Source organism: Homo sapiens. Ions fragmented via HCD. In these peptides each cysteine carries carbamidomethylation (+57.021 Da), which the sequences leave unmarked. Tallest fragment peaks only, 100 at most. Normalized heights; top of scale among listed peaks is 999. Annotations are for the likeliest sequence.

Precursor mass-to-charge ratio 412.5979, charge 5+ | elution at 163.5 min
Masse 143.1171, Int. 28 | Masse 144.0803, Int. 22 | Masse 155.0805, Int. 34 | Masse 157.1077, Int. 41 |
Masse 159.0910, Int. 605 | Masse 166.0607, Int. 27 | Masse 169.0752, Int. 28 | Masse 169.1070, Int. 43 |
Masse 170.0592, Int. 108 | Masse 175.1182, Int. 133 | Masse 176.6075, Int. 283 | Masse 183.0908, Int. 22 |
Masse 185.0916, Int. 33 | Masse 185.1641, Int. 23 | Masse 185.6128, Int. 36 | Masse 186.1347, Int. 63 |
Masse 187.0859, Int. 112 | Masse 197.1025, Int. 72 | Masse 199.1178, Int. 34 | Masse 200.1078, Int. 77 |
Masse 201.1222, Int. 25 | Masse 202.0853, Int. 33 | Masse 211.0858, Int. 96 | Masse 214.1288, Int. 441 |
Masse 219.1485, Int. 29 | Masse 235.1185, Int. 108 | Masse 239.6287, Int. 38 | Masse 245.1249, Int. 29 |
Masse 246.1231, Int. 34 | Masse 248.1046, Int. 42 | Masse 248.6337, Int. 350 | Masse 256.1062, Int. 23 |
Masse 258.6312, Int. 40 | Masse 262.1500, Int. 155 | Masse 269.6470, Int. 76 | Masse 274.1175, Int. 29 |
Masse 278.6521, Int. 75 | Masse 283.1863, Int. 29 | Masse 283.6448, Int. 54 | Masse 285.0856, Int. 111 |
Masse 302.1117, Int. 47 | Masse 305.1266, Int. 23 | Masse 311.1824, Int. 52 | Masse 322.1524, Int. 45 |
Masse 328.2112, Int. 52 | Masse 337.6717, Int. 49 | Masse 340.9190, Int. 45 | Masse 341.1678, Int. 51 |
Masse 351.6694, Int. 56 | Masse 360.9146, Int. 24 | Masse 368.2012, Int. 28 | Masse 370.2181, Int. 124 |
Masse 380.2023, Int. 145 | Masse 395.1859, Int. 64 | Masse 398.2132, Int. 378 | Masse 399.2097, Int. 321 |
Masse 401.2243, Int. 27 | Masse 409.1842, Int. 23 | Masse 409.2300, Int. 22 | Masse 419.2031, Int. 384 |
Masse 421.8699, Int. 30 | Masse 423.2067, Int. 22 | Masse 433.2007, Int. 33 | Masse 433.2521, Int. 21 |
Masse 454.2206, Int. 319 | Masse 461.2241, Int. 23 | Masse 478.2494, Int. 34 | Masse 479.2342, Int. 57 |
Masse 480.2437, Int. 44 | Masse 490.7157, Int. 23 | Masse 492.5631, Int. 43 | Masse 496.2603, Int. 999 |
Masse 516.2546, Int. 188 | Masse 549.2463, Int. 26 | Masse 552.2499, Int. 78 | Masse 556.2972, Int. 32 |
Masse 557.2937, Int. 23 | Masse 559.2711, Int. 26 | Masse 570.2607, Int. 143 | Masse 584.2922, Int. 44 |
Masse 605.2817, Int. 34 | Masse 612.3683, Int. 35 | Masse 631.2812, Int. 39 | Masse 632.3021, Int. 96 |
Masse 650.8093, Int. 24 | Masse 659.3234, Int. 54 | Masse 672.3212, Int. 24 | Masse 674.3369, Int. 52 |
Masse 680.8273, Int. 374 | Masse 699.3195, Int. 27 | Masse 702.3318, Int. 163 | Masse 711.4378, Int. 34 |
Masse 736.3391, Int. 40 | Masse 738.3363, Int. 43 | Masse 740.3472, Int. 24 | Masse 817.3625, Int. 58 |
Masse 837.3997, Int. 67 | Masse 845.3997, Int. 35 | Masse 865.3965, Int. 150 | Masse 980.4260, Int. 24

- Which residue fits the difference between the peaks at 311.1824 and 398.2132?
  The distance between the peaks is 87.0308, which fits the residue mass of serine (S), 87.0320.

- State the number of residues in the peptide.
  Length: 16 residues.

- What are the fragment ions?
  y1 +R	175.1182
y2 +S	262.1500
y3 +H	399.2097
y3++	200.1078
y4 +P	496.2603
y4++	248.6337
y5 +Y	659.3234
y6 +W	845.3997
y6++	423.2067
y9++ +FRD	632.3021
y9+++	421.8699
y10++ +P	680.8273
y10+++	454.2206
y11++ +D	738.3363
y11+++	492.5631
b2 +RG	214.1288
b3 +P	311.1824
b4 +S	398.2132
b5 +W	584.2922
b6 +D	699.3195
y1-H2O	157.1077
y2-NH3	245.1249
y4-H2O	478.2494
y4-NH3	479.2342
y4-H2O++	239.6287
y10-NH3++	672.3212
b2-NH3	197.1025
b4-H2O	380.2023
b5-H2O++	283.6448
a2	186.1347
a3	283.1863
a4	370.2181
a5	556.2972
GP internal	155.0805
PS internal	185.0916
PH internal	235.1185
SW-CO internal	246.1231
SW-H2O internal	256.1062
SW internal	274.1175
WD internal	302.1117
PHS internal	322.1524
FRD internal	419.2031
DPFR internal	516.2546
FRDW internal	605.2817
PFRDW internal	702.3318
PFRDWY internal	865.3965
immonium W	159.0910

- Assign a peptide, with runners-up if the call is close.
  RGPSWDPFRDWYPHSR
Confidence in the match: very strong, 99%
Close rivals: none